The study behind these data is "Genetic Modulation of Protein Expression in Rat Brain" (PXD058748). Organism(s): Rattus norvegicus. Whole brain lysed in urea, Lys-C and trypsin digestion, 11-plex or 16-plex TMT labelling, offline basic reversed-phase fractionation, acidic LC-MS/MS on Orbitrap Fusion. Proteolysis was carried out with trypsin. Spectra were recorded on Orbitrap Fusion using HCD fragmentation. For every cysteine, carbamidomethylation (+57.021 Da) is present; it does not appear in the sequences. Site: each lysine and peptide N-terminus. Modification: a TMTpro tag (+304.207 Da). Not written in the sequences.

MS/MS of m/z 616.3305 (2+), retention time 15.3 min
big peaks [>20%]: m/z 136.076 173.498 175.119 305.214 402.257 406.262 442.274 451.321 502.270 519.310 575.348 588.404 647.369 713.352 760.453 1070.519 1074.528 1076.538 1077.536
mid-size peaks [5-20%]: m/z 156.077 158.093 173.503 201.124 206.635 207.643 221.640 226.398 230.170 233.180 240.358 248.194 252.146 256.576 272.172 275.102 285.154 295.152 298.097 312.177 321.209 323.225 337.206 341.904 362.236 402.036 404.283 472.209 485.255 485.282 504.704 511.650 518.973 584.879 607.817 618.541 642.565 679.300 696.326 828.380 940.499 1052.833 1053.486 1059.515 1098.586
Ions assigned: y1-NH3 (158.093), y1 (175.119), y2-NH3 (295.152), tag ion (305.214), y2 (312.177), b1 (404.283), y3 (472.209), b2 (519.310), precursor-NH3 2+ (607.817), b3 (647.369), y5-NH3 (696.326), y5 (713.352), b4 (760.453), y6 (828.380)
Potential peptides: {"VDQICHR": "98%"}
Modifications: only the fixed ones
Calculated monoisotopic mass: 1230.6464 Da
Precursor mass error: +0.1 ppm
Intensity explained: 32%
Backbone bonds with an ion: 6 of 6
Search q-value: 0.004